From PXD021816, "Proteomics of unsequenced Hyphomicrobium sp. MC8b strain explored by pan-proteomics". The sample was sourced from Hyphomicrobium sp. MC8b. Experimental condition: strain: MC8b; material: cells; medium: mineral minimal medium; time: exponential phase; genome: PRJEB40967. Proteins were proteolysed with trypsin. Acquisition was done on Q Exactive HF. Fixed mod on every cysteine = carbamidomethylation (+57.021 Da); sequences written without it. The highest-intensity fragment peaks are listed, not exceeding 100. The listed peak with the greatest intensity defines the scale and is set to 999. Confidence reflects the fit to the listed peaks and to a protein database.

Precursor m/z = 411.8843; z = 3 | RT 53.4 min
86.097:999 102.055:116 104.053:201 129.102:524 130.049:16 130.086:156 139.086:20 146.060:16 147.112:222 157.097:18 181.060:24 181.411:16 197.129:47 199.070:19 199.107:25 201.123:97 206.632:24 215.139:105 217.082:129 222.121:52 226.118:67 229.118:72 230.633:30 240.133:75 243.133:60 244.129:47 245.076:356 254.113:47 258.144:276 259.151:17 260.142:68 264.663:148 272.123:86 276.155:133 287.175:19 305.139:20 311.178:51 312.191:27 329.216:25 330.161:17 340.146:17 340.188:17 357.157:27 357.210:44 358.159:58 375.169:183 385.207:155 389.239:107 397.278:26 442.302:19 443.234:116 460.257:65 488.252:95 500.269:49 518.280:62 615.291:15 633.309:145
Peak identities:
86.097  L/I immonium
129.102  y_1-H2O
245.076  internal DE
258.144  y_2-H2O
147.112  y_1
104.053  M immonium
375.169  b_3
130.086  y_1-NH3
633.309  y_5
276.155  y_2
217.082  internal DE-CO
102.055  E immonium
389.239  y_3
215.139  internal EL-CO
201.123  internal DI-CO
488.252  b_4
229.118  internal DI
260.142  b_2
460.257  a_4
518.280  y_4
243.133  internal EL
358.159  internal IDE
500.269  y_4-H2O
244.129  internal KD
357.210  internal KDI
357.157  b_3-H2O
615.291  y_5-H2O
Likeliest peptide: MKDIIDELEK, probability 0.99
Elemental formula: C53H92N12O19S | Precursor mass error: -0.9 ppm | Share of listed intensity explained: 78% | Bond coverage: 8 of 9 | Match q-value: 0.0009 | Precursor neutral mass: 1232.631 Da